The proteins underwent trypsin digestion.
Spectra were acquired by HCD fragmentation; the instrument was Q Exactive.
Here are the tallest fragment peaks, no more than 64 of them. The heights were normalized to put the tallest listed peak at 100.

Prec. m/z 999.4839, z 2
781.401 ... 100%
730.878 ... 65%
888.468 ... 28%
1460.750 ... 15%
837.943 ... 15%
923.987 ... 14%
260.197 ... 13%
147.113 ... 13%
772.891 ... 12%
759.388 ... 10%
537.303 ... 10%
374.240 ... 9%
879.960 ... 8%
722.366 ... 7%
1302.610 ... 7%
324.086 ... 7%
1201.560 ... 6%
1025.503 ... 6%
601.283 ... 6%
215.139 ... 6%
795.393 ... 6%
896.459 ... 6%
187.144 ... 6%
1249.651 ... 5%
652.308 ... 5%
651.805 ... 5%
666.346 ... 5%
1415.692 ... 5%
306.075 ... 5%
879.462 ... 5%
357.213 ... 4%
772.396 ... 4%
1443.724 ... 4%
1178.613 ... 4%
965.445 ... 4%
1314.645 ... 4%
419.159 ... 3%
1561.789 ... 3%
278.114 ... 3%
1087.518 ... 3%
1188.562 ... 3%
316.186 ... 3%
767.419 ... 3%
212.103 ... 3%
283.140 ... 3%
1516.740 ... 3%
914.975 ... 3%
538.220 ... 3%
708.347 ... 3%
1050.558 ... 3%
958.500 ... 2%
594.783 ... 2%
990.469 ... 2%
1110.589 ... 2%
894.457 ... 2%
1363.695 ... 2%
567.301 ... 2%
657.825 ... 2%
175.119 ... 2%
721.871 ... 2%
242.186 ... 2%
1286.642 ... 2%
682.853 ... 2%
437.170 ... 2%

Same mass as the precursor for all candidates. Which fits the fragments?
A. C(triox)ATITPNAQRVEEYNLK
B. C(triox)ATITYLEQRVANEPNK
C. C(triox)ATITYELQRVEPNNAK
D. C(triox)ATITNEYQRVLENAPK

A
Count of matched b and y ions: 21 for A, 12 for B, 11 for C and 11 for D.

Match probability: 90%
Explained peaks: y(1) at 147.113, y(2) at 260.197, y(3) at 374.240, y(4) at 537.303, y(5) at 666.346, y(6) at 795.393, y(7) at 894.457, y(8) at 1050.558, y(9) at 1178.613, y(10) at 1249.651, y(11) at 1363.695, y(12) at 1460.750, y(12)^2 at 730.878, y(13) at 1561.789, y(13)^2 at 781.401, y(14)^2 at 837.943, y(15)^2 at 888.468, y(16)^2 at 923.987, b(3) at 324.086, b(4) at 437.170, b(5) at 538.220, y(2)-H2O at 242.186, y(3)-NH3 at 357.213, y(12)-NH3 at 1443.724, y(12)-H2O^2 at 721.871, y(12)-NH3^2 at 722.366, y(13)-H2O^2 at 772.396, y(13)-NH3^2 at 772.891, y(15)-H2O^2 at 879.462, y(15)-NH3^2 at 879.960, y(16)-H2O^2 at 914.975, b(3)-H2O at 306.075, b(4)-H2O at 419.159, p-H2O^2 at 990.469, int. TI-CO at 187.144, int. PN at 212.103, int. TI at 215.139, int. YN at 278.114, int. PNA at 283.140, int. TIT at 316.186, int. PNAQR at 567.301